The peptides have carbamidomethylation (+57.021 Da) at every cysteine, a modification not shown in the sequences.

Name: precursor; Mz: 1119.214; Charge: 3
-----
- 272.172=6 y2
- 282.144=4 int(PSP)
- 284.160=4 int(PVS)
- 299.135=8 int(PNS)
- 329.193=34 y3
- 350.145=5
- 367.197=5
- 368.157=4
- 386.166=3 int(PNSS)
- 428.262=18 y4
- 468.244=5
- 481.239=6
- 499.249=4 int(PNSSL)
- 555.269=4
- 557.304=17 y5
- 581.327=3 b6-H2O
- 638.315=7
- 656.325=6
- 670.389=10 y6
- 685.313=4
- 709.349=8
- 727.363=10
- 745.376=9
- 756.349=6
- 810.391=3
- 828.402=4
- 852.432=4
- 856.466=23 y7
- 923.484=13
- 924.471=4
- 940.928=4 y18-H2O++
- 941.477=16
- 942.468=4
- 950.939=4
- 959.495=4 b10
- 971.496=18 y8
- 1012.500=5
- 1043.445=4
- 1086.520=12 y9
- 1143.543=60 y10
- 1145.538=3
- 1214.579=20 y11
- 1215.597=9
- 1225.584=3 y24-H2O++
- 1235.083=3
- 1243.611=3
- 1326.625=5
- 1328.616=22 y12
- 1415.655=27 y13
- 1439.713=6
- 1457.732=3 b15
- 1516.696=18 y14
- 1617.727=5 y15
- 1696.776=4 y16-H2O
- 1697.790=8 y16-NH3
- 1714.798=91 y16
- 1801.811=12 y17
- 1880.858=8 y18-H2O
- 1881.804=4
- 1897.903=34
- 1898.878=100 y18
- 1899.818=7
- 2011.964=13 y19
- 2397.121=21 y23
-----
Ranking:
* TLPVSTTSTAPNSSLPSPTTSNAGDDWLEVGPR (0.99)
PTMs: none
Molecular formula: C143H227N39O54
Monoisotopic mass: 3354.6216 Da
Bond coverage: 19 of 32
Taxon: Sordaria macrospora
Neutral mass: 3354.620 Da

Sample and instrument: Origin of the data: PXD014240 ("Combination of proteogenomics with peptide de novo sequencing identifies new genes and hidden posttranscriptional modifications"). The sample material stems from Sordaria macrospora. Sample details: strain: R19027 (wild type); genotype: wild type; genome: PRJNA391581; material: mycelium; time: 7 days; medium: BMM liquid medium; method: trypsin digestion, pH 8. The digestion used trypsin.